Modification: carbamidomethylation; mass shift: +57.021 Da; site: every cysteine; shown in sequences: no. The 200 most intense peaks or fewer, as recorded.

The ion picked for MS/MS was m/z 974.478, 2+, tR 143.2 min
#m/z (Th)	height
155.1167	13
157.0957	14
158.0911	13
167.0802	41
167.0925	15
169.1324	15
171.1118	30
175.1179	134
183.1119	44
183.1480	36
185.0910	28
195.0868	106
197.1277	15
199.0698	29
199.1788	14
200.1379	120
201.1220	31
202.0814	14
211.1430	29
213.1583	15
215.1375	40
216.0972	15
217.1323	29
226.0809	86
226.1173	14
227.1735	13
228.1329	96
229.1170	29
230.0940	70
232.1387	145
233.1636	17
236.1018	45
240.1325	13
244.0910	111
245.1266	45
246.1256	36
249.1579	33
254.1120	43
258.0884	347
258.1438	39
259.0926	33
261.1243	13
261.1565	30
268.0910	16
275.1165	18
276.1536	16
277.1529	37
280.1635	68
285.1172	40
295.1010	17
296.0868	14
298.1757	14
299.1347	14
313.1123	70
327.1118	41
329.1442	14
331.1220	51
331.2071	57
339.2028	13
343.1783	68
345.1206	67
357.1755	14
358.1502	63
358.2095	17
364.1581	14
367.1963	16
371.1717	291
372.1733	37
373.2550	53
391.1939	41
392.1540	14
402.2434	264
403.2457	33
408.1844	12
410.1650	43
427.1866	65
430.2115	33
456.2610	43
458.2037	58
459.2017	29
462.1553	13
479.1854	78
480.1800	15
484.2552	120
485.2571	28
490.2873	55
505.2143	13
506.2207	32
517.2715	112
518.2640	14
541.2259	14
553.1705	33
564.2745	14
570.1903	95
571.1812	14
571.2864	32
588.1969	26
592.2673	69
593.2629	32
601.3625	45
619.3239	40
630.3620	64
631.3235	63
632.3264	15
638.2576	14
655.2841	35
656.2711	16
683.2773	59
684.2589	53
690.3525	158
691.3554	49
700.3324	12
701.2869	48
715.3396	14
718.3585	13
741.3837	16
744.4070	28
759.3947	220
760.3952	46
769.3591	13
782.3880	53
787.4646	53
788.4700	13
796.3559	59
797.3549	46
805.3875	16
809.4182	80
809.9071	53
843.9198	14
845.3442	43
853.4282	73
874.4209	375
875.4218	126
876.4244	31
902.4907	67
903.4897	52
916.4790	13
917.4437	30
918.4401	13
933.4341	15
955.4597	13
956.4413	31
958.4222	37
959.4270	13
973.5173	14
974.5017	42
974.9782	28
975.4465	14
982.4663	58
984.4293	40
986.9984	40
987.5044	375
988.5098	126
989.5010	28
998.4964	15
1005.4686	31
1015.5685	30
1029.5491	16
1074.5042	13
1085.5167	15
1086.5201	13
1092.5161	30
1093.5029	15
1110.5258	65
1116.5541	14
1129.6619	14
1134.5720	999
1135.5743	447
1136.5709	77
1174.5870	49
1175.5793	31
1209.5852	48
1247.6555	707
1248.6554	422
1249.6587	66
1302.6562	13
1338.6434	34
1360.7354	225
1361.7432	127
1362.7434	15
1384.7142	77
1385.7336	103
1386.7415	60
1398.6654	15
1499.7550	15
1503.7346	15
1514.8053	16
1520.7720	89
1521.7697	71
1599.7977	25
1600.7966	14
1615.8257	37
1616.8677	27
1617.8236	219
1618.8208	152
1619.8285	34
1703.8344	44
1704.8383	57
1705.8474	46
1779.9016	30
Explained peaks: 1134.5720 = y(10), 1247.6555 = y(11), 1135.5743 = y(10) isotope, 1248.6554 = y(11) isotope, 987.5044 = y(9), 874.4209 = y(8), 258.0884 = internal-PC, 371.1717 = internal-PCI, 402.2434 = y(4), 1360.7354 = y(12), 759.3947 = y(7), 1617.8236 = y(14), 1618.8208 = y(14) isotope, 232.1387 = y(2), 175.1179 = y(1), 1361.7432 = y(12) isotope, 875.4218 = y(8) isotope, 988.5098 = y(9) isotope, 484.2552 = internal-PCII, 517.2715 = y(5), 244.0910 = b(2), 228.1329 = internal-AVG, 570.1903 = b(5)-H2O, 1520.7720 = y(13), 226.0809 = b(2)-H2O, 809.4182 = y(14)^2, 1136.5709 = y(10) 2nd isotope, 1521.7697 = y(13) isotope, 313.1123 = b(3)-H2O, 230.0940 = internal-PC-CO, 345.1206 = internal-SPC, 1249.6587 = y(11) 2nd isotope, 631.3235 = internal-PCIIF, 683.2773 = b(6)-H2O, 796.3559 = b(7)-H2O, 458.2037 = internal-SPCI, 331.2071 = y(3), 1704.8383 = y(15), 684.2589 = b(6)-NH3, 331.1220 = b(3), 701.2869 = b(6), 797.3549 = b(7)-H2O isotope, 1705.8474 = y(15) isotope, 760.3952 = y(7) isotope, 410.1650 = b(4)-H2O, 167.0802 = internal-SP-H2O, 327.1118 = internal-SPC-H2O, 372.1733 = internal-PCI isotope, 1619.8285 = y(14) 2nd isotope, 259.0926 = internal-PC isotope, 403.2457 = y(4) isotope, 201.1220 = internal-ID-CO, 876.4244 = y(8) 2nd isotope, 261.1565 = internal-IF, 171.1118 = internal-AV, 229.1170 = internal-ID, 485.2571 = internal-PCII isotope, 185.0910 = internal-SP, 744.4070 = internal-PCIIFI, 1599.7977 = y(14)-H2O, 233.1636 = internal-IF-CO, 741.3837 = y(7)-H2O, 632.3264 = internal-PCIIF isotope, 1503.7346 = y(13)-NH3, 1362.7434 = y(12) 2nd isotope, 216.0972 = a(2), 199.1788 = internal-II-CO, 299.1347 = internal-NSP, 157.0957 = internal-VG, 202.0814 = internal-NS, 571.1812 = b(5)-NH3, 1116.5541 = y(10)-H2O, 1600.7966 = y(14)-H2O isotope, 843.9198 = y(15)-H2O^2, 158.0911 = y(1)-NH3, 227.1735 = internal-II
Possible sequences: {"ENSPCIIFIDEIDAVGR": "near certain, 99%"}
Molecular formula: C84H134N22O29S
Intensity explained: 67%
Cleavages seen: 14 of 16
Neutral mass: 1946.941 Da
Stretches of unproven order: E1-N2, E11-I12

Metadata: For digestion, trypsin was used. Data were collected on Q Exactive.